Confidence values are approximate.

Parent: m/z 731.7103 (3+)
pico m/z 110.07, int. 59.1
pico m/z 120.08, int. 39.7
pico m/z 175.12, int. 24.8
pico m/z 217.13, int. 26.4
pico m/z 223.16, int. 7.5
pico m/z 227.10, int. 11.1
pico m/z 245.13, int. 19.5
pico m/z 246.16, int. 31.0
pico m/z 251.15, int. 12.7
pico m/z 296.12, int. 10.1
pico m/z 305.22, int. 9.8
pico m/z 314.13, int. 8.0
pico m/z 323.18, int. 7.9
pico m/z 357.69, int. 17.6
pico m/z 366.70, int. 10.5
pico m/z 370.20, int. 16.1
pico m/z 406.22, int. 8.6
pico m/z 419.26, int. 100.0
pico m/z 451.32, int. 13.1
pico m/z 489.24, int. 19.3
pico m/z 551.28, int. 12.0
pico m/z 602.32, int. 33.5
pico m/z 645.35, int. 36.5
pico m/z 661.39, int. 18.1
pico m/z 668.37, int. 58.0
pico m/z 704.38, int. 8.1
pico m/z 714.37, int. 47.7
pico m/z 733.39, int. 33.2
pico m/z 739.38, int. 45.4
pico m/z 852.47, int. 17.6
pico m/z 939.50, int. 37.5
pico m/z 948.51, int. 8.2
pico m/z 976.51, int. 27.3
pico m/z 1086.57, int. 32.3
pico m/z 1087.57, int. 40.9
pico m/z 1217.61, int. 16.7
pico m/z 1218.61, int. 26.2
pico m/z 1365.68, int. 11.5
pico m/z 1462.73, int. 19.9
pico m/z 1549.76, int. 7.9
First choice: [TMTpro]-NPESPFMFSLHLNEAR [99%]
Elemental formula: C92[13C]7H150N24[15N]2O28S
Precursor error: +3.7 ppm
Share of listed intensity explained: 75%
Bonds covered: 11 of 15
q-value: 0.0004
Protein's organism: Homo sapiens
Neutral mass: 2192.109 Da
Order not shown by the fragments: P2-E3, S4-F6, N13-E14
Assigned peaks: imm H at 110.07; imm F at 120.08; y1 at 175.12; int. PF-CO at 217.13; int. LH-CO at 223.16; int. PE at 227.10; int. PF at 245.13; y2 at 246.16; int. LH at 251.15; int. PES-H2O at 296.12; tag ion at 305.22; int. PES at 314.13; y6(2+) at 370.20; b1 at 419.26; y4 at 489.24; y5 at 602.32; b3 at 645.35; b4-H2O at 714.37; y6 at 739.38; y7 at 852.47; y8 at 939.50; a6 at 948.51; b6 at 976.51; y9 at 1086.57; y9 iso1 at 1087.57; y10 at 1217.61

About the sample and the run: This one is from Homo sapiens. Experimental condition: material: cells. The digesting enzyme was trypsin. The experiment used HCD for fragmentation.